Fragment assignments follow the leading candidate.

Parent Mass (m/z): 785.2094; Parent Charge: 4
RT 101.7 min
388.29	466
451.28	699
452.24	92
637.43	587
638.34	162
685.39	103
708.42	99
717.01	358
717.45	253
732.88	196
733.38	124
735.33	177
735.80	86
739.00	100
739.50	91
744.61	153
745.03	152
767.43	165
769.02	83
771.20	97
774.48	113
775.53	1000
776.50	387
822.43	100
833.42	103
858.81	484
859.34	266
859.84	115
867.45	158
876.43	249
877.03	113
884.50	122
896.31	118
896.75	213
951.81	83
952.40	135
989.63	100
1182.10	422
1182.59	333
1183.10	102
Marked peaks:
y4 2+ 388.29
y1 451.28
y1 isotope 452.24
b8 2+ 732.88
y4 775.53
y4 isotope 776.50
b10 2+ or b2-NH3 833.42
b11 2+ 876.43
y6 989.63
b17 2+ 1182.10
Leading candidate: (tmtpro)-IK(tmtpro)DN(deam)GDLVLSSPSNVTLPQVK(tmtpro)
Confidence: 80%
Competing matches: -
Neutral mass: 3136.808 Da

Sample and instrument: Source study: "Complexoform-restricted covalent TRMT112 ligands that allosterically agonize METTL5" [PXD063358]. Sample origin: Homo sapiens. Sample details: strain: Ramos; material: cells; extract: streptavidin enrichment of probe-labelled proteins (protein-directed ABPP); method: TMT multiplex, MS3, Orbitrap; multiplexed conditions: DMSO or competitors FWG-1A, FWG-1B, FWG-2A, FWG-2B (50 µM, 3 h) followed by alkyne probes FWG-3A, FWG-3B, FWG-4A, FWG-4B (10 µM, 1 h); fraction: 08. Digestion enzyme: trypsin. How were the ions fragmented? By CID. Low-resolution MS/MS; allow 0.5 m/z on fragment masses.